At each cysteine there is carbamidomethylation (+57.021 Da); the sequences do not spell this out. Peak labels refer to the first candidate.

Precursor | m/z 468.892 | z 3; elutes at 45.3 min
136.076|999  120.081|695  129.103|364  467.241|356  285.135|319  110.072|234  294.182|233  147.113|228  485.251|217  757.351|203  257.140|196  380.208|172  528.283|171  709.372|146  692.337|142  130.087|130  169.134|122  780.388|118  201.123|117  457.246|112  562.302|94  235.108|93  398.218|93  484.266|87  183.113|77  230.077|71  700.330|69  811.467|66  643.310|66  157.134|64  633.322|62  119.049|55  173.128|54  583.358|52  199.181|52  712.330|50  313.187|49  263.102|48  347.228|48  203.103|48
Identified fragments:
| m/z | ion |
|---|---|
| 147.113 | y1 |
| 294.182 | y2 |
| 457.246 | y3 |
| 528.283 | y4 |
| 643.310 | y5 |
| 700.330 | y6 |
| 757.351 | y7 |
| 285.135 | b2 |
| 398.218 | b3 |
| 485.251 | b4 |
| 129.103 | y1-H2O |
| 130.087 | y1-NH3 |
| 380.208 | b3-H2O |
| 467.241 | b4-H2O |
| 257.140 | a2 |
| 173.128 | IS-CO internal |
| 183.113 | IS-H2O internal |
| 201.123 | IS internal |
| 230.077 | GGD internal |
| 235.108 | AY internal |
| 110.072 | immonium H |
| 120.081 | immonium F |
| 136.076 | immonium Y |
ID: HFISYGGDAYFK [99%]
Modified residues: none
Calculated monoisotopic mass: 1403.6510 Da
Explained intensity: 80%
Bond coverage: 10 of 11
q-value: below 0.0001
Measured neutral mass: 1403.654 Da
Stretches of unproven order: H1-F2

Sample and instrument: The sample: organism: Treponema phagedenis; material: cell pellet. The sample was digested using trypsin. What were the spectra measured on? Q Exactive.